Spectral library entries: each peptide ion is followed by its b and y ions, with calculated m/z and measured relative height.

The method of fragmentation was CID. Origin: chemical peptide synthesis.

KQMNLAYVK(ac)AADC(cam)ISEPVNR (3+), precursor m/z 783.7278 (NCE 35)
289.162	2 "y(2)"
485.283	69 "y(4)"
487.740	3 "y(8)++"
545.253	1 "y(9)++"
559.805	2 "b(9)++"
580.772	1 "y(10)++"
595.324	3 "b(10)++"
614.326	14 "y(5)"
615.328	4 "b(5)"
616.290	2 "y(11)++"
630.842	2 "b(11)++"
686.365	3 "b(6)"
688.356	5 "b(12)++"
701.358	25 "y(6)"
750.877	2 "y(13)++"
768.371	9 "b(13)++"
814.442	5 "y(7)"
824.913	18 "b(14)++"
832.409	2 "y(14)++"
849.429	3 "b(7)"
867.928	4 "y(15)++"
868.429	18 "b(15)++"
924.470	23 "y(16)++"
932.950	100 "b(16)++"
948.497	4 "b(8)"
974.472	3 "y(8)"
981.491	1 "y(17)++"
1031.011	9 "b(18)++"
1088.032	9 "b(19)++"
1089.499	7 "y(9)"
1111.041	1 "y(19)++"
1118.603	4 "b(9)"
1160.536	2 "y(10)"
1189.640	2 "b(10)"
1231.574	2 "y(11)"
1260.677	1 "b(11)"

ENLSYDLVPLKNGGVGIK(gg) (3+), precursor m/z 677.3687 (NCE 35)
244.093	1 "b(2)"
261.156	8 "y(1)"
294.179	1 "y(5)++"
357.177	1 "b(3)"
374.240	1 "y(2)"
431.261	5 "y(3)"
444.209	2 "b(4)"
530.330	1 "y(4)"
548.827	100 "y(10)++"
587.351	1 "y(5)"
598.362	14 "y(11)++"
644.373	2 "y(6)"
654.904	7 "y(12)++"
712.417	28 "y(13)++"
758.416	2 "y(7)"
793.949	24 "y(14)++"
800.422	2 "b(15)++"
828.933	7 "b(16)++"
837.465	31 "y(15)++"
885.475	3 "b(17)++"
886.510	2 "y(8)"
894.007	8 "y(16)++"
934.452	2 "b(8)"
1096.647	6 "y(10)"

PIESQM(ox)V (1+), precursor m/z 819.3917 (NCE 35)
265.122	14 "y(2)"
340.187	44 "b(3)"
393.180	9 "y(3)"
427.219	23 "b(4)"
480.212	39 "y(4)"
555.277	100 "b(5)"
609.255	23 "y(5)"
702.313	94 "b(6)"
722.339	5 "y(6)"

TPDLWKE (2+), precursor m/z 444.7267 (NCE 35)
148.060	9 "y(1)"
199.108	15 "b(2)"
276.155	9 "y(2)"
314.135	18 "b(3)"
345.676	2 "y(5)++"
371.200	54 "b(6)++"
394.203	100 "y(6)++"
427.219	83 "b(4)"
462.235	18 "y(3)"
575.319	10 "y(4)"
613.298	12 "b(5)"
690.346	37 "y(5)"
741.393	14 "b(6)"
787.398	9 "y(6)"

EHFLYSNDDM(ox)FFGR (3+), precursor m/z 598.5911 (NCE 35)
232.140	38 "y(2)"
263.642	6 "y(4)++"
267.109	6 "b(2)"
337.160	19 "y(5)++"
379.209	75 "y(3)"
394.673	33 "y(6)++"
414.177	6 "b(3)"
446.203	6 "b(7)++"
452.187	27 "y(7)++"
503.717	21 "b(8)++"
509.208	40 "y(8)++"
526.277	100 "y(4)"
527.261	58 "b(4)"
552.724	54 "y(9)++"
561.230	62 "b(9)++"
634.748	73 "b(10)++"
673.313	52 "y(5)"
690.325	60 "b(5)"
708.282	33 "b(11)++"
764.332	15 "y(12)++"
777.357	19 "b(6)"
781.816	31 "b(12)++"
788.340	33 "y(6)"
810.327	6 "b(13)++"
891.400	15 "b(7)"
903.367	23 "y(7)"
1006.427	12 "b(8)"
1017.409	2 "y(8)"
1104.442	6 "y(9)"
1121.453	8 "b(9)"

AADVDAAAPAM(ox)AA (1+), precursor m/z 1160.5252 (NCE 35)
476.217	100 "y(5)"
547.254	31 "y(6)"
614.278	4 "b(7)"
618.292	10 "y(7)"
685.315	19 "b(8)"
689.329	7 "y(8)"
804.356	5 "y(9)"
853.405	7 "b(10)"
1000.440	27 "b(11)"
1018.451	1 "y(11)"
1071.478	53 "b(12)"

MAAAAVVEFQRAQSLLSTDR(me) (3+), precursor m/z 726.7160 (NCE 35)
274.122	7 "b(3)"
304.162	2 "y(2)"
345.159	7 "b(4)"
403.224	1 "y(7)++"
405.209	14 "y(3)"
416.196	12 "b(5)"
467.254	3 "y(8)++"
492.241	39 "y(4)"
502.772	3 "y(9)++"
515.265	26 "b(6)"
580.823	30 "y(10)++"
587.805	30 "b(11)++"
605.325	19 "y(5)"
614.333	17 "b(7)"
623.324	16 "b(12)++"
644.852	13 "y(11)++"
687.353	17 "b(13)++"
718.409	41 "y(6)"
730.869	1 "b(14)++"
743.376	9 "b(8)"
782.908	38 "y(13)++"
787.411	16 "b(15)++"
805.441	16 "y(7)"
832.442	100 "y(14)++"
843.953	20 "b(16)++"
881.976	67 "y(15)++"
887.469	21 "b(17)++"
890.444	6 "b(9)"
917.495	52 "y(16)++"
933.500	14 "y(8)"
937.993	3 "b(18)++"
953.013	13 "y(17)++"
988.532	48 "y(18)++"
995.507	3 "b(19)++"
1004.537	9 "y(9)"
1018.503	11 "b(10)"
1024.050	17 "y(19)++"
1174.604	2 "b(11)"
1245.641	3 "b(12)"
1373.699	2 "b(13)"

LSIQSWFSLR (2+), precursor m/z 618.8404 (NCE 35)
175.119	6 "y(1)"
201.123	10 "b(2)"
288.203	21 "y(2)"
314.207	9 "b(3)"
354.695	6 "y(5)++"
375.235	37 "y(3)"
398.211	7 "y(6)++"
442.266	24 "b(4)"
462.240	10 "y(7)++"
518.782	66 "y(8)++"
522.303	59 "y(4)"
529.298	11 "b(5)"
562.298	38 "y(9)++"
708.383	32 "y(5)"
715.377	12 "b(6)"
795.415	100 "y(6)"
862.446	25 "b(7)"
923.473	39 "y(7)"
949.478	10 "b(8)"
1036.557	13 "y(8)"
1062.562	21 "b(9)"
1123.589	13 "y(9)"

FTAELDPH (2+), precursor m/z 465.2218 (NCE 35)
156.077	7 "y(1)"
249.123	36 "b(2)"
253.130	100 "y(2)"
320.160	2 "b(3)"
341.164	4 "y(6)++"
368.156	12 "y(3)"
391.688	5 "y(7)++"
449.203	13 "b(4)"
481.241	16 "y(4)"
562.287	9 "b(5)"
610.283	18 "y(5)"
677.314	93 "b(6)"
681.320	91 "y(6)"
782.368	4 "y(7)"

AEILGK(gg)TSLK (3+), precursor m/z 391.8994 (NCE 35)
147.113	2 "y(1)"
201.087	23 "b(2)"
260.197	2 "y(2)"
314.171	12 "b(3)"
345.711	4 "y(5)++"
347.229	4 "y(3)"
363.711	9 "b(6)++"
374.222	35 "y(6)++"
427.255	5 "b(4)"
430.764	35 "y(7)++"
448.277	10 "y(4)"
457.751	1 "b(8)++"
484.277	2 "b(5)"
487.306	100 "y(8)++"
551.827	6 "y(9)++"
747.436	7 "y(6)"

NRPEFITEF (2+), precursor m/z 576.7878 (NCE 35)
166.086	5 "y(1)"
271.151	11 "b(2)"
295.129	10 "y(2)"
379.203	4 "b(6)++"
396.177	32 "y(3)"
429.727	14 "b(7)++"
494.248	100 "b(8)++"
497.247	5 "b(4)"
509.261	14 "y(4)"
644.315	15 "b(5)"
656.329	5 "y(5)"
757.399	67 "b(6)"
858.447	43 "b(7)"
882.424	17 "y(7)"
987.489	41 "b(8)"

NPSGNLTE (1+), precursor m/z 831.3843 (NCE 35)
249.108	2 "y(2)"
299.135	5 "b(3)"
356.156	9 "b(4)"
362.192	1 "y(3)"
470.199	18 "b(5)"
476.235	2 "y(4)"
533.257	17 "y(5)"
583.283	100 "b(6)"
620.289	16 "y(6)"
684.331	84 "b(7)"
717.341	70 "y(7)"

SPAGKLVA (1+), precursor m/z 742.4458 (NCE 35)
256.129	3 "b(3)"
313.151	2 "b(4)"
430.302	2 "y(4)"
441.246	22 "b(5)"
487.324	7 "y(5)"
554.330	40 "b(6)"
558.361	3 "y(6)"
653.398	100 "b(7)"
655.414	1 "y(7)"